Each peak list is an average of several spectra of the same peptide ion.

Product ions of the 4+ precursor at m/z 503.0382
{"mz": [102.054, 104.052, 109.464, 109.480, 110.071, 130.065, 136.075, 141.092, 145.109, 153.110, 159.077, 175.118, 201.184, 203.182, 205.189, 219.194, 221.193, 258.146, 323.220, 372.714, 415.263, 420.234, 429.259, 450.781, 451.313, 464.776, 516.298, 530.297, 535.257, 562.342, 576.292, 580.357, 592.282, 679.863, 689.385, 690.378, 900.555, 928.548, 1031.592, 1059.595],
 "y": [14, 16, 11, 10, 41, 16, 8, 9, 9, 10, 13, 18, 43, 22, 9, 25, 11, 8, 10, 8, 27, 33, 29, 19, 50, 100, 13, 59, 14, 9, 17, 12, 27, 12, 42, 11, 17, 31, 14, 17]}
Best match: [iTRAQ8plex]-DRPAIAMIADAEK[iTRAQ8plex]
Match probability: 0.99
Intensity explained: 49%
Ions assigned: 464.776: b6^2, 530.297: b7^2, 451.313: y1, 420.234: b1, 928.548: b6, 429.259: b5^2, 1059.595: b7, 900.555: a6, 104.052: imm M, 102.054: imm E, 1031.592: a7, 580.357: y2, 679.863: b10^2, 562.342: y2-H2O, 372.714: b4^2

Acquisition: The sample originates from Arabidopsis thaliana. MS/MS fragmentation: HCD.